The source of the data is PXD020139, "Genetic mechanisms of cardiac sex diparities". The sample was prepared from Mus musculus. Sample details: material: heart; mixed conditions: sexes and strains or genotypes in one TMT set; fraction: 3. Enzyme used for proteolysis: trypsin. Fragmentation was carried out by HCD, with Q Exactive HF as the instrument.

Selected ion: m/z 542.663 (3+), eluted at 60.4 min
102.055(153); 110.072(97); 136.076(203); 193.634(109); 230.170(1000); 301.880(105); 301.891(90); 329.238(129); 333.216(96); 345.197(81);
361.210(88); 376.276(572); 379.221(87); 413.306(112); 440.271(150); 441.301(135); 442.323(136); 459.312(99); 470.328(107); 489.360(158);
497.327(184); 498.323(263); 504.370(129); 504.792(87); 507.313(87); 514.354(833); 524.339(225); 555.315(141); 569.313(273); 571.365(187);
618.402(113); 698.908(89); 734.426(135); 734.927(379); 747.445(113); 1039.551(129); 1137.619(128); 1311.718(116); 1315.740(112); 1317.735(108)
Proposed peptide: [TMT6plex]-K[TMT6plex]YEEEIK[TMT6plex] - 0.99
Formula: C66[13C]12H127N12[15N]3O21
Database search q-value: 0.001
Interpreted peaks: 102.06 (E immonium), 136.08 (Y immonium), 230.17 (intact tag), 376.28 (y1+), 440.27 (b3++), 489.36 (y2+), 504.79 (b4++), 569.31 (b5++), 618.40 (y3+), 747.45 (y4+), 1039.55 (y6+), 1137.62 (b5+)